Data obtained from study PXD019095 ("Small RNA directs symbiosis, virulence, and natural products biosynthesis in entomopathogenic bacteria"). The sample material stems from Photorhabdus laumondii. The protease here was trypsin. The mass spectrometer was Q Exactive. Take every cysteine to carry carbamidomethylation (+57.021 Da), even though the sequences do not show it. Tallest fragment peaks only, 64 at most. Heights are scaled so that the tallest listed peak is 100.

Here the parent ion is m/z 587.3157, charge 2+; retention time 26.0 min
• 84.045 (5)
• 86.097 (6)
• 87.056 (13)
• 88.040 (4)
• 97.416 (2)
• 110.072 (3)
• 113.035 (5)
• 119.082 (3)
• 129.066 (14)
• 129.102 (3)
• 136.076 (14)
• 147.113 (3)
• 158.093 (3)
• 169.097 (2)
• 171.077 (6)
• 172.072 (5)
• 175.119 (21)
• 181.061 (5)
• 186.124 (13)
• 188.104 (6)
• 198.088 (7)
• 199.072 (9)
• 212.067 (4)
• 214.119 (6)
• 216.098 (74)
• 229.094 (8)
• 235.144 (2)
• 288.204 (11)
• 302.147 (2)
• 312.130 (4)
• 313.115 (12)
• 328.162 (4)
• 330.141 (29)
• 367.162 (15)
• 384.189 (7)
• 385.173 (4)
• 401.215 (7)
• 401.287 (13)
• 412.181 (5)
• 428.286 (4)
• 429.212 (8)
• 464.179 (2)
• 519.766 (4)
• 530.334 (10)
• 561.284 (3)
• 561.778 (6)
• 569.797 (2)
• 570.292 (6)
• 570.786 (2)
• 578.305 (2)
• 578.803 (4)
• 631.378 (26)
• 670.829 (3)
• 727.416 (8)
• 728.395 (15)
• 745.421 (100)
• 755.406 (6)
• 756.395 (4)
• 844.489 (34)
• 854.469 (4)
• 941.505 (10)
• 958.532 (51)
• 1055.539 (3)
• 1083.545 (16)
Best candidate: TNNVNTELLR - 99%
PTMs: none | Precursor error: +1.6 ppm | Share of listed intensity explained: 76% | Source protein: Succinate-semialdehyde dehydrogenase (GPY51_03460, A0A6L9JMJ0) | Location: 2-11 | Protein's organism: Photorhabdus laumondii | Neutral mass: 1172.617 Da | Order not shown by the fragments: T1-N2
Fragment ions:
- 175.119: y1
- 288.204: y2
- 401.287: y3
- 530.334: y4
- 631.378: y5
- 745.421: y6
- 844.489: y7
- 958.532: y8
- 216.098: b2
- 330.141: b3
- 429.212: b4
- 158.093: y1-NH3
- 727.416: y6-H2O
- 728.395: y6-NH3
- 941.505: y8-NH3
- 198.088: b2-H2O
- 199.072: b2-NH3
- 312.130: b3-H2O
- 313.115: b3-NH3
- 412.181: b4-NH3
- 188.104: a2
- 302.147: a3
- 401.215: a4
- 578.305: parent-H2O²⁺
- 578.803: parent-NH3²⁺
- 186.124: int. NV-CO
- 214.119: int. NV
- 229.094: int. NN
- 328.162: int. NNV
- 84.045: Imm-E-H2O
- 86.097: Imm-L/I
- 87.056: Imm-N